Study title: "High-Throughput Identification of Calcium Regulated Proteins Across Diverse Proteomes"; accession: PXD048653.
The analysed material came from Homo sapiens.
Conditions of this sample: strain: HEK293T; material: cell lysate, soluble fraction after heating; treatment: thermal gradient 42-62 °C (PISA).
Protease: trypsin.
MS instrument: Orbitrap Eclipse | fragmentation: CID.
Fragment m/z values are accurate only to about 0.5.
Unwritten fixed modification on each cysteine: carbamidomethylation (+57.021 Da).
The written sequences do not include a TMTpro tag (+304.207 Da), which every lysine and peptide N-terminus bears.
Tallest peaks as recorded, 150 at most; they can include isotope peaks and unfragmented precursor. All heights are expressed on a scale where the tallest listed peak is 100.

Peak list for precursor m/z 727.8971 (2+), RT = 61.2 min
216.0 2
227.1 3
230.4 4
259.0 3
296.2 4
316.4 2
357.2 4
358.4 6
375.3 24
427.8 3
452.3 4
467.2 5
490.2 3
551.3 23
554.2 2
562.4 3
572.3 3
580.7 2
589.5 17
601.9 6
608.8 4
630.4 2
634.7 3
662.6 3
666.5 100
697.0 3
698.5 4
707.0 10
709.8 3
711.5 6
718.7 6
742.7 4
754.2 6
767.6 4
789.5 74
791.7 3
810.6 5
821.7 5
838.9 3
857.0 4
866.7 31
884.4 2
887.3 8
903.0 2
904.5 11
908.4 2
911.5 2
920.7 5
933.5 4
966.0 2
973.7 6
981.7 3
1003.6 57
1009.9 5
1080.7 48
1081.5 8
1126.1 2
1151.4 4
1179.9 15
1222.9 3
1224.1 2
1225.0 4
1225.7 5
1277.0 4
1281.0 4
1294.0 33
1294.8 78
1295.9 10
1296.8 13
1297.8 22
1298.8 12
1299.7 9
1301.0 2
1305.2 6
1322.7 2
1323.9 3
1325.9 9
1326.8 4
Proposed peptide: FVDAEVDVTR
Probability correct: 99%
Next best: none close
Mass error: +4.1 ppm
Intensity explained: 50%
Protein's organism: Homo sapiens
Neutral mass: 1453.780 Da
Explained peaks:
y3: 375.3
b1: 452.3
b2: 551.3
y5: 589.5
b3: 666.5
y7: 789.5
b5: 866.7
y8: 904.5
y9: 1003.6
b7: 1080.7
b7 isotope: 1081.5
b8: 1179.9